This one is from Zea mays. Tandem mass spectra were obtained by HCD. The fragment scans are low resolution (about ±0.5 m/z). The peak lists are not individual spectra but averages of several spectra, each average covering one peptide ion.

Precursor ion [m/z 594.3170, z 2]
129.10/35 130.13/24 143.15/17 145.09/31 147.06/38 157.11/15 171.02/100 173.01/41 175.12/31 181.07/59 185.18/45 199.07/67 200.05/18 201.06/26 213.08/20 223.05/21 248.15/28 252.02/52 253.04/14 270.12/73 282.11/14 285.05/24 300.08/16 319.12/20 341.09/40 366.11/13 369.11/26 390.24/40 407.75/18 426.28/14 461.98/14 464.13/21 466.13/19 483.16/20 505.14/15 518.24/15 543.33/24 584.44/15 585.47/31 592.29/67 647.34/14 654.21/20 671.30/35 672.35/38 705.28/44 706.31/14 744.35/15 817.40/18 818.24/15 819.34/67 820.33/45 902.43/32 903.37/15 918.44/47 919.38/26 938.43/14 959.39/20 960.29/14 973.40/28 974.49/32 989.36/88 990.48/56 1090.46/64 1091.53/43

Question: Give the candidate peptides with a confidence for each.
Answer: PTAVNLSDAATK (confidence 99%)

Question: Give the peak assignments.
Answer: y1-H2O = 129.10; y1 = 147.06; a2 = 171.02; b2-H2O = 181.07; b2 = 199.07; y2 = 248.15; b3-H2O = 252.02; b3 = 270.12; y3 = 319.12; b4 = 369.11; y4 = 390.24; b5-NH3 = 466.13; b5 = 483.16; y5 = 505.14; parent-H2O^2 = 585.47; y6 = 592.29; y7 = 705.28; y7 iso1 = 706.31; y8 = 819.34; y8 iso1 = 820.33; y9 = 918.44; y9 iso1 = 919.38; y10 = 989.36; y10 iso1 = 990.48; y11 = 1090.46; y11 iso1 = 1091.53

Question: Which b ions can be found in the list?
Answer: b2, b3, b4 and b5.

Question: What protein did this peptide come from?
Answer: Methylthioribose-1-phosphate isomerase (IDI2, B6TZD1), residues 95 to 106.